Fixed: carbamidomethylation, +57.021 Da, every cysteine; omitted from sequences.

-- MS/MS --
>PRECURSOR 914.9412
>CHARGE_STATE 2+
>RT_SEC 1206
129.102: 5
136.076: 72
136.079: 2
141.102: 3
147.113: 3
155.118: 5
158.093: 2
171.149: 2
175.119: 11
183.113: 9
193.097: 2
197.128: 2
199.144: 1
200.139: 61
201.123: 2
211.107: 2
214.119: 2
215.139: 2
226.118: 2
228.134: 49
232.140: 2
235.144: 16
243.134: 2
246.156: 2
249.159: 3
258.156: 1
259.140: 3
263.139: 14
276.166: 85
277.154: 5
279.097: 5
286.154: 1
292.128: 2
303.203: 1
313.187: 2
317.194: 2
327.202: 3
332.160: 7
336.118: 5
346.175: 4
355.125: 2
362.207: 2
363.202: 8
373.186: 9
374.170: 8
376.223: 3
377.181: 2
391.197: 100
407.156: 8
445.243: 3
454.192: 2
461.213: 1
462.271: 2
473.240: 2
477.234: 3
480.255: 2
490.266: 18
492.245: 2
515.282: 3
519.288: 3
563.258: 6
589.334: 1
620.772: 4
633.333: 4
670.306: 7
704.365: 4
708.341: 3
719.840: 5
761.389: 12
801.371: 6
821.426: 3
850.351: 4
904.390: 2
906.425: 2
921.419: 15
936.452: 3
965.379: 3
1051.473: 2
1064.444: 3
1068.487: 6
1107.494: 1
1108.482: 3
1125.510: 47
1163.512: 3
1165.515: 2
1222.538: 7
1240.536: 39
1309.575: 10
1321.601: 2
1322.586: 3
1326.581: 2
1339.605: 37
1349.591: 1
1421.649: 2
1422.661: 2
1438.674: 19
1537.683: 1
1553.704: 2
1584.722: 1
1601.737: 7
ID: NLYVVDGFCGANKDTR
Probability correct: 99%
Modified residues: only the fixed ones; Formula: C78H121N23O26S; Calculated monoisotopic mass: 1827.8574 Da; Matched intensity: 83%; Backbone bonds with an ion: 14 of 15; Measured neutral mass: 1827.868 Da
Ion assignments:
136.076  Y immonium
158.093  y1-NH3
171.149  int(VV-CO)
175.119  y1
199.144  int(VV)
200.139  a2
211.107  b2-NH3
228.134  b2
235.144  int(YV-CO)
249.159  int(LY-CO)
258.156  y2-H2O
259.140  y2-NH3
263.139  int(YV)
276.166  y2
277.154  int(LY)
362.207  int(YVV)
363.202  a3
373.186  b3-H2O
374.170  b3-NH3
376.223  int(LYV)
391.197  b3
461.213  y8^2
462.271  a4
473.240  b4-NH3
477.234  int(YVVD)
490.266  b4
519.288  y4
563.258  y10^2
589.334  b5
620.772  y11^2
633.333  y5
670.306  y12^2
704.365  b6
719.840  b13^2
761.389  b7
801.371  y14^2
904.390  y8-NH3
906.425  precursor-NH3^2
921.419  y8
1068.487  b9
1107.494  b10-H2O
1108.482  b10-NH3
1125.510  b10
1240.536  y11
1321.601  y12-H2O
1322.586  y12-NH3
1339.605  y12
1421.649  b13-NH3
1422.661  b13-NH3+i
1438.674  b13
1553.704  b14
1584.722  y14-NH3
1601.737  y14

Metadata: Digestion protease: trypsin. The fragmentation method was HCD, and the measurements were made on Q Exactive.